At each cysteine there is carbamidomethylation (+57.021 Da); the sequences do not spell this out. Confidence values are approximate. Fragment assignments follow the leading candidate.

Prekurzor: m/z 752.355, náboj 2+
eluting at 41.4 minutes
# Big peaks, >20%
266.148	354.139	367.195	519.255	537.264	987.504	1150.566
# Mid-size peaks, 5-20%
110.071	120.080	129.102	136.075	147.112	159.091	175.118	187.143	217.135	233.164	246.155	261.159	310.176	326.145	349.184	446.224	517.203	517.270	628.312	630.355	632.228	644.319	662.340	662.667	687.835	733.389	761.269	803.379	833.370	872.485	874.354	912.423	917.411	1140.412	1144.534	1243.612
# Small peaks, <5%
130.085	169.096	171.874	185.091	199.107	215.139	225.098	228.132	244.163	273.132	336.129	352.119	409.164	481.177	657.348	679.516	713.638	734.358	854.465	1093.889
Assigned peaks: y1 (175.12); y2 (246.16); y5 (517.27); y6 (630.36); y8 (872.49); y9 (987.50); y10 (1150.57); y11++ (644.32); y12++ (687.84); b3 (354.14); b4 (517.20); b5 (632.23); b6 (761.27); b7 (874.35); y8-H2O (854.47); b3-H2O (336.13); a3 (326.15); imm H (110.07); imm Y (136.08)
Putative peptide: [Acetyl]-SSHYDELLAAEAR [99%]
Modifications: acetylation on the N-terminus
Monoisotopic mass: 1502.7001 Da
Neutral mass: 1502.695 Da

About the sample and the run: Species: Homo sapiens. Protease used: trypsin. Frag. method: HCD.